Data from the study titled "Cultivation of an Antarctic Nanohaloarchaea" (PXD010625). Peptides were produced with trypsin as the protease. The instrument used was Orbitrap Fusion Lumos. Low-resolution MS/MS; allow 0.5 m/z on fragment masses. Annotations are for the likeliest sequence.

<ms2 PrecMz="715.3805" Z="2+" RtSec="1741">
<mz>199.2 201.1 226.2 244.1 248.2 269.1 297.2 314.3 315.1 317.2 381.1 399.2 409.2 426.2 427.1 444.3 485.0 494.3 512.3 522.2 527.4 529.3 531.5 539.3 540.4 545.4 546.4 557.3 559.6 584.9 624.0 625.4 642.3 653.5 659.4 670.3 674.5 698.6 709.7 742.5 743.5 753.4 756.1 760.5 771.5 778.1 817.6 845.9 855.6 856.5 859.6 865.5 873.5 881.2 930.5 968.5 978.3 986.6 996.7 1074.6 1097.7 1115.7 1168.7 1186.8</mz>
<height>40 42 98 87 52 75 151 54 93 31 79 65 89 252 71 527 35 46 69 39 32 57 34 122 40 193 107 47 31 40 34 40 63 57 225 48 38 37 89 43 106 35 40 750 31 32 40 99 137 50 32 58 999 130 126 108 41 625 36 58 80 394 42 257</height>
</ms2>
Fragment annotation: 248.2 [y2+ +TK]; 444.3 [y4+ +PV]; 545.4 [y5+ +T]; 659.4 [y6+ +N]; 760.5 [y7+ +T]; 873.5 [y8+ +L]; 986.6 [y9+ +L]; 1115.7 [y10+ +E]; 1186.8 [y11+ +A]; 244.1 [b2+ +EN]; 315.1 [b3+ +A]; 557.3 [b5+ +EL]; 670.3 [b6+ +L]; 771.5 [b7+ +T]; 527.4 [y5-H2O+]; 742.5 [y7-H2O+]; 855.6 [y8-H2O+]; 1097.7 [y10-H2O+]; 1168.7 [y11-H2O+]; 226.2 [b2-H2O+]; 297.2 [b3-H2O+]; 426.2 [b4-H2O+]; 539.3 [b5-H2O+]; 753.4 [b7-H2O+]; 968.5 [b9-H2O+]; 529.3 [a5+]; 743.5 [y7-NH3+ or a7+]
Best candidate: ENAELLTNTPVTK
P(correct): 99%
Molecular formula: C61H104N16O23
Theoretical neutral mass: 1428.7460 Da
Bond coverage: 9 of 12
Neutral mass: 1428.746 Da
Residues whose order the peaks leave open: E1-N2, P10-V11, T12-K13